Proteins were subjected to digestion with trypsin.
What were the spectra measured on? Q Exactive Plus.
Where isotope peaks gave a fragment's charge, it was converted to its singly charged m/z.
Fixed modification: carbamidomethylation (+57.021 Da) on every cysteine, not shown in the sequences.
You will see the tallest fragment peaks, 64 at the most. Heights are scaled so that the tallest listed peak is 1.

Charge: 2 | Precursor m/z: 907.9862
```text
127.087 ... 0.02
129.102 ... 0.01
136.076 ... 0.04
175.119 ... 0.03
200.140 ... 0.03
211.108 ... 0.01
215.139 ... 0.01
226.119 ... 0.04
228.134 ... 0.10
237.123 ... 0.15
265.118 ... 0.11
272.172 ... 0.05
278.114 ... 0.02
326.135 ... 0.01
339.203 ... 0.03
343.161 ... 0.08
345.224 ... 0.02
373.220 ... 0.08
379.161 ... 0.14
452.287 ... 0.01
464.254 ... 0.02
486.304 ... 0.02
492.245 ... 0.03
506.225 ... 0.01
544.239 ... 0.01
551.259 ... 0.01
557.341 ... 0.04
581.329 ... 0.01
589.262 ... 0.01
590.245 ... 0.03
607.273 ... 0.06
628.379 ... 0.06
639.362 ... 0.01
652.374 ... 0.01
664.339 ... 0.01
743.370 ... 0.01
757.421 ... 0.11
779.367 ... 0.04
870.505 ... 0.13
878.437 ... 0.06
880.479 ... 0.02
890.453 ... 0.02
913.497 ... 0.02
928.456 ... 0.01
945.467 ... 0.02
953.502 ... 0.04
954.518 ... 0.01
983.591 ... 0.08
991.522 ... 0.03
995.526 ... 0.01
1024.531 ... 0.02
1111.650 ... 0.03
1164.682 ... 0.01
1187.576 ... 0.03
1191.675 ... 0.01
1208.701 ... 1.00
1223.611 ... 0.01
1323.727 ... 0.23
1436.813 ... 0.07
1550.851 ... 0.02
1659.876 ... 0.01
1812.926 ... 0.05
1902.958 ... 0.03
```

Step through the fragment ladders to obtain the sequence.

A neutral mass of 1813.958 Da follows from the precursor at m/z 907.9862 with charge 2+.

y ladder (C-terminus first), start = water + proton (19.018):
y1 175.119: +156.101 = R
y2 272.172: +97.053 = P
y3 373.220: +101.048 = T
y4 486.304: +113.084 = L/I
y5 557.341: +71.037 = A
y6 628.379: +71.038 = A
y7 757.421: +129.042 = E
y8 870.505: +113.084 = L/I
y9 983.591: +113.086 = L/I
y10 1111.650: +128.059 = Q
y11 1208.701: +97.051 = P
y12 1323.727: +115.026 = D
y13 1436.813: +113.086 = L/I
y14 1550.851: +114.038 = N
Whole peptide (MH+) minus the last y ion: 264.11 = a gap consistent with T + Y

Here is the b series, read from the N-terminus and starting from a proton (1.007):
b2 265.118: +264.111 = a gap consistent with T + Y
b3 379.161: +114.043 = N
b4 492.245: +113.084 = L/I
b5 607.273: +115.028 = D
b(n) 945.467: +338.194 = a stretch of undetermined residues

The steps fix <gap 264.111>NLDPQLLEAALTPR, where a mass stands for residues that they leave open. Mass does not tell L from I, so L stands for either.

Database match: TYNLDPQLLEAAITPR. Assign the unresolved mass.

TY accounts for the 264.111 gap (calc. 264.111).
Whole peptide: calculated 1813.957 Da, measured 1813.958.

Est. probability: 99%
Explained peaks:
136.076: immonium Y
175.119: y1
200.140: internal-NL-28
215.139: internal-IT
226.119: internal-PQ
228.134: internal-NL
237.123: a2
265.118: b2
272.172: y2
278.114: internal-YN
339.203: internal-PQL
343.161: internal-NLD
373.220: y3
379.161: b3
452.287: internal-PQLL
464.254: a4
486.304: y4
492.245: b4
506.225: internal-YNLD
557.341: y5
581.329: internal-PQLLE
589.262: b5-18
590.245: b5-17
607.273: b5
628.379: y6
757.421: y7
870.505: y8
945.467: b8
983.591: y9
1111.650: y10
1191.675: y11-17
1208.701: y11
1323.727: y12
1436.813: y13
1550.851: y14